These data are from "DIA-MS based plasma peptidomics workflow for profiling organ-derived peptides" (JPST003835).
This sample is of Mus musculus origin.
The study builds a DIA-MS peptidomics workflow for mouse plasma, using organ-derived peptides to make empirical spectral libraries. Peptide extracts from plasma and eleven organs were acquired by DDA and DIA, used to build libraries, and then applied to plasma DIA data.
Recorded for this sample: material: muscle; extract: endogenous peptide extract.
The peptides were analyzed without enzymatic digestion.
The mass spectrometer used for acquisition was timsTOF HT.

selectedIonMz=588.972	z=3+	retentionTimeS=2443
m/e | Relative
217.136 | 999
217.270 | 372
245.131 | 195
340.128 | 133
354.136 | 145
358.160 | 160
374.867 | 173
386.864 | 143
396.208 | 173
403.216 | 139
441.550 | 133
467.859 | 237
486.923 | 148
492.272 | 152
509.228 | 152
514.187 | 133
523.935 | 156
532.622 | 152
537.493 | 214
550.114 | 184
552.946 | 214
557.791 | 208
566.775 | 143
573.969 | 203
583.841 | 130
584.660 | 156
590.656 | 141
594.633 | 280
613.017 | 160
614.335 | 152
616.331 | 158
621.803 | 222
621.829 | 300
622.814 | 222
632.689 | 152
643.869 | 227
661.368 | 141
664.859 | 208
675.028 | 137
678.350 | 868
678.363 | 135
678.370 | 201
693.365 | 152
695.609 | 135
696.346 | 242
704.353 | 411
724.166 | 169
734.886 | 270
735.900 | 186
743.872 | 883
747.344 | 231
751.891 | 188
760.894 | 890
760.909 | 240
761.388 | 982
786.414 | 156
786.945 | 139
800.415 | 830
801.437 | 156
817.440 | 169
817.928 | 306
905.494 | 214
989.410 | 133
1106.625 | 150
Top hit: MIIYRDLISHDELF
Probability correct: 99%
Mods: none
Explained intensity: 36%
Organism: Mus musculus
Neutral mass: 1763.894 Da
Fragment matches: 217.136 = a2; 245.131 = b2; 340.128 = internal SHD; 358.160 = internal DEL; 621.829 = b10^2; 622.814 = y10^2; 704.353 = y11^2; 743.872 = b12^2; 747.344 = y6; 751.891 = y12-18^2; 760.894 = y12^2; 800.415 = b13^2; 817.440 = y13^2; 905.494 = b7